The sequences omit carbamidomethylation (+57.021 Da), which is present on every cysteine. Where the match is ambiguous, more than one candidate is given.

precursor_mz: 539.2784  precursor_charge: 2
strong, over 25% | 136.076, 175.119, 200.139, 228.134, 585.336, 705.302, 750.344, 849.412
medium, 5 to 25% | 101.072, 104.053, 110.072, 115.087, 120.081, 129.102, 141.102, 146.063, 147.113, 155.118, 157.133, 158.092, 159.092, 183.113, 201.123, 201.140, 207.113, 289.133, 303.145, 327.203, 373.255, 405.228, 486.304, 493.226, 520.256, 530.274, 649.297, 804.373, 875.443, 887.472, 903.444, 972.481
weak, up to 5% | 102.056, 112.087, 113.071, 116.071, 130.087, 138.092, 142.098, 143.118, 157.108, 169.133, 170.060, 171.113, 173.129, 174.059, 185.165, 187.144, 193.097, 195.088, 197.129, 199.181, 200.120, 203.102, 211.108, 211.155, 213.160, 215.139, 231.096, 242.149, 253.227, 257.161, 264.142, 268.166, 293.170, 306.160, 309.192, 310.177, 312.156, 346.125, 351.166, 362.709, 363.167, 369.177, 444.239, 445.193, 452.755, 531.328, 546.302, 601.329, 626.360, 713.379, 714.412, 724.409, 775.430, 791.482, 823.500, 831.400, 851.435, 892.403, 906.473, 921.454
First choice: NLVTEDVMR isolated at M+1
Reliability: 75%
Lower-ranked matches: none found
Ion assignments:
200.139,a2
750.344,y6
175.119,y1
849.412,y7
228.134,b2
183.113,internal VT-H2O
405.228,y3
327.203,b3
520.256,y4
158.092,y1-NH3
649.297,y5
104.053,imm. M
201.140,a2 M+1
201.123,internal VT
289.133,y2-NH3
346.125,internal TED
445.193,internal VTED
185.165,internal LV-CO
157.108,y1-H2O
112.087,imm. R-NH3
831.400,y7-H2O
102.056,imm. E
173.129,internal VT-CO
306.160,y2
310.177,b3-NH3
231.096,internal TE
213.160,internal LV
309.192,b3-H2O
211.108,b2-NH3
203.102,internal TE-CO
Likely also present: (ac)-MYRPDVVR (2+, m/z 539.28): y3 373.255, b3 493.226, y5 585.336, b5 705.302, b6 804.373, b7 903.444

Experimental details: Sample from Homo sapiens. Frozen tumor tissue digested with trypsin; label-free nanoLC-MS/MS on Ultimate 3000 RSLC with EASY-Spray C18 50 cm column coupled to Q Exactive Plus, data-dependent top-15 HCD acquisition. Digest: trypsin. Fragmentation: HCD; instrument: Q Exactive Plus.